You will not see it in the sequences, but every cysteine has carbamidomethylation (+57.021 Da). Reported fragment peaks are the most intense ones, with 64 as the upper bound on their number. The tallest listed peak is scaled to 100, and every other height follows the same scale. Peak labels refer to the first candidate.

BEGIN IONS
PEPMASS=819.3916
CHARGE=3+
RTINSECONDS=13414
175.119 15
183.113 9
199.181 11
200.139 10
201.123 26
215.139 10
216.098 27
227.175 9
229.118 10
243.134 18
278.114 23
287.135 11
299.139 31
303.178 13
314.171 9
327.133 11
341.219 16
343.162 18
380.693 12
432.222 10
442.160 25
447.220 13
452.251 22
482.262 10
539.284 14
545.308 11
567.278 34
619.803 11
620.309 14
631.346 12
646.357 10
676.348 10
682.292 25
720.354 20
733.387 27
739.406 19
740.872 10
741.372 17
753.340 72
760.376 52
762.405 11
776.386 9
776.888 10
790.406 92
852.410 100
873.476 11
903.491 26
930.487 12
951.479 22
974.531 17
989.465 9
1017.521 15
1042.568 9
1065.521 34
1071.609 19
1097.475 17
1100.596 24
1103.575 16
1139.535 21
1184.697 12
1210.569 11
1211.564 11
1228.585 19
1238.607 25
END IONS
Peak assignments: y4 452.251, y5 567.278, y7 753.340, y8 852.410, y9 951.479, y10 1065.521, b2 327.133, b3 442.160, y11-NH3 1211.564, b10-H2O 1097.475, b11-H2O 1210.569, a2 299.139, p++ 1228.585
Suggested sequence: YYDVESSALSLYNVVADN[+0.9840]GTFK
P(correct): 0.90
Modifications: deamidation on N18 | Chemical formula: C111H162N24O39 | Precursor mass error: +4.0 ppm | Bond coverage: 8 of 21 | Measured neutral mass: 2455.153 Da

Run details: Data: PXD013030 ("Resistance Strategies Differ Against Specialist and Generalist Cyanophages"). Peptides were generated by digestion with trypsin. MS instrument: Q Exactive | fragmentation: HCD.